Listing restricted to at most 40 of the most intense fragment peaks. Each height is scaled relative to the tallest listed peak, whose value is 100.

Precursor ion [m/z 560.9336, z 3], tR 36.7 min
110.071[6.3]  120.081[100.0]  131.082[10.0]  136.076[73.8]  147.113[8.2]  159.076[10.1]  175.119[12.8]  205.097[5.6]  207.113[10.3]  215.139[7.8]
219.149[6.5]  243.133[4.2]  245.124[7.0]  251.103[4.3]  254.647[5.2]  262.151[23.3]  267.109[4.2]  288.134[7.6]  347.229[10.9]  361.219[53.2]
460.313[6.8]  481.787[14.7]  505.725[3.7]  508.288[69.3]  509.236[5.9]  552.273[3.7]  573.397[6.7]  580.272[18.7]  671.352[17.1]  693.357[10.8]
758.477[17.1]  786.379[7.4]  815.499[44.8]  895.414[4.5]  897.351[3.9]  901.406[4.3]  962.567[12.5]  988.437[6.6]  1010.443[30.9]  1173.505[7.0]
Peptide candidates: {"LEEHALSDDYFVSR": 0.99}
Elemental formula: C74H109N19O26
Theoretical neutral mass: 1679.7791 Da
Explained intensity: 72%
Backbone bonds with an ion: 11 of 13
Species: Streptomyces albidoflavus
Order taken from the database: L1-E2, E3-H4
Ions assigned: immonium H at 110.071; immonium F at 120.081; immonium Y at 136.076; y1 at 175.119; a2 at 215.139; b2 at 243.133; y2-NH3 at 245.124; y4(2+) at 254.647; y2 at 262.151; int. EH at 267.109; y3 at 361.219; b9(2+) at 505.725; y4 at 508.288; b4 at 509.236; b5 at 580.272; y5 at 671.352; b6 at 693.357; y6 at 786.379; b8 at 895.414; y7 at 901.406; y8 at 988.437; b9 at 1010.443; b10 at 1173.505

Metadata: The protease here was trypsin. Instrument and fragmentation method: Orbitrap Exploris 480, HCD.